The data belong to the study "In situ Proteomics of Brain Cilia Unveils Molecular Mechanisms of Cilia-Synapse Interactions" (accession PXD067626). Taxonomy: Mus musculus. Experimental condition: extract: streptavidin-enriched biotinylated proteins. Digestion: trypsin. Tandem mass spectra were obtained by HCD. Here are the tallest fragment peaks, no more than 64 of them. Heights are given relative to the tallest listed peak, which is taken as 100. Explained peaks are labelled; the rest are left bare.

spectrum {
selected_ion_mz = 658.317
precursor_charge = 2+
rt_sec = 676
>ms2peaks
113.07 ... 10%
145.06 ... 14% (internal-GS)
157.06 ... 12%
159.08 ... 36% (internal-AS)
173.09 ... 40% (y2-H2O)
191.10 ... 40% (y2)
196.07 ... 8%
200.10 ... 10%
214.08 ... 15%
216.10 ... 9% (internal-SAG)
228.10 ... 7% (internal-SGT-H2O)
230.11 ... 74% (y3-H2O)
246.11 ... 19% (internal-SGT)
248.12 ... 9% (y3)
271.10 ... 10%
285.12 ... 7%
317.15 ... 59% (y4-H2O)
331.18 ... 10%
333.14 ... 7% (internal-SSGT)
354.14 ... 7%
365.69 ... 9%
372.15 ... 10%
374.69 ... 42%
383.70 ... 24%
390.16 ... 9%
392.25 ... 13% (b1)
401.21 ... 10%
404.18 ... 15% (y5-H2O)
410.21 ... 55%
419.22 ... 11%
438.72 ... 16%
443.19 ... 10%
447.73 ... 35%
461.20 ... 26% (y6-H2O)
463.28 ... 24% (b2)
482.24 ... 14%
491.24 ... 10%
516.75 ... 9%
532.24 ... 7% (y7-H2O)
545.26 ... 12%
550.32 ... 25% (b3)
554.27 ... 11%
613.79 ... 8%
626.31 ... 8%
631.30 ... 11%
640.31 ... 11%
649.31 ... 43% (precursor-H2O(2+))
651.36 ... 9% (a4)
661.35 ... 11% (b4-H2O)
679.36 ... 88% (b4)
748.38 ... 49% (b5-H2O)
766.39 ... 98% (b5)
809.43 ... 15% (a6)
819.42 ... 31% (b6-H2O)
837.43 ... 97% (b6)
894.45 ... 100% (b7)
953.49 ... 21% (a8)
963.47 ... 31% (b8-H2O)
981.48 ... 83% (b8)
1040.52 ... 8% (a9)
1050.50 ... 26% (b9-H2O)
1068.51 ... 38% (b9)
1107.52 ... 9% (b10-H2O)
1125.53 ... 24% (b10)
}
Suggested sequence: (tmtpro)-SASESAGSSGTA
Est. probability: 0.99
Modified residues: a TMTpro tag on the N-terminus; Formula: C45[13C]7H87N13[15N]2O24; Monoisotopic mass: 1314.6224 Da; Intensity explained: 74%; Bond coverage: 10 of 11; Organism: Mus musculus; Residues whose order the peaks leave open: T11-A12